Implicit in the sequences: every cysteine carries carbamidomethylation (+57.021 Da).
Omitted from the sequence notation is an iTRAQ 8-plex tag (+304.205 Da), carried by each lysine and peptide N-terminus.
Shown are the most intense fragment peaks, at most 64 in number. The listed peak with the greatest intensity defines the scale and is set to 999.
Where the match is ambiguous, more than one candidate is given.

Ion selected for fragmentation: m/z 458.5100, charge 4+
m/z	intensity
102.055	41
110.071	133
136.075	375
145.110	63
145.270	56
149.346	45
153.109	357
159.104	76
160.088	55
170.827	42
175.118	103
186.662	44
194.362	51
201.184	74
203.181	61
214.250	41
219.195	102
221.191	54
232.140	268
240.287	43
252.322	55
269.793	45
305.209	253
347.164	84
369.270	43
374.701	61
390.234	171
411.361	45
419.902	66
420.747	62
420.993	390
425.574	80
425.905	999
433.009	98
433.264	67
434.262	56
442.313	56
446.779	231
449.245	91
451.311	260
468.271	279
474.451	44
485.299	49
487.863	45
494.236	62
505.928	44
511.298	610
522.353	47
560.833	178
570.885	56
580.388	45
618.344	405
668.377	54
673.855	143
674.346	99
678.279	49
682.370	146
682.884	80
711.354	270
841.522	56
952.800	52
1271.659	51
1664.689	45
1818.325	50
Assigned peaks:
- y1 +R, 175.118
- y2 +G, 232.140
- y3 +N[+0.9840], 347.164
- y4^2+ +K, 390.234
- y5^2+ +I, 446.779
- y6^2+ +E, 511.298
- y7^2+ +V, 560.833
- y8^2+ +D, 618.344
- y9^2+ +Q, 682.370
- b1 +Y, 468.271
- b3 +QD, 711.354
- y9-17^2+, 673.855
- immonium E, 102.055
- immonium Y, 136.075
- tag ion, 305.209
Peptide call: YQDVEIKN[+0.9840]GR
Estimated confidence: secure, 99%
Calculated mass: 1830.0097 Da; Precursor error: +0.7 ppm; Cleavages seen: 9 of 9; Protein: Chlorophyll a-b binding protein, chloroplastic (PTTT1_LOCUS40179, A0A8J9X6J9); Residues: 86-95; Species: Phaeodactylum tricornutum; Residues the ladder does not order: none

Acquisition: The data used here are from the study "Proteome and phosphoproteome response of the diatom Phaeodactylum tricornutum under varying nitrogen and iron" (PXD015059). The sample originates from Phaeodactylum tricornutum. Sample conditions: material: cells. Peptides were generated by digestion with trypsin. MS instrument: LTQ Orbitrap Velos.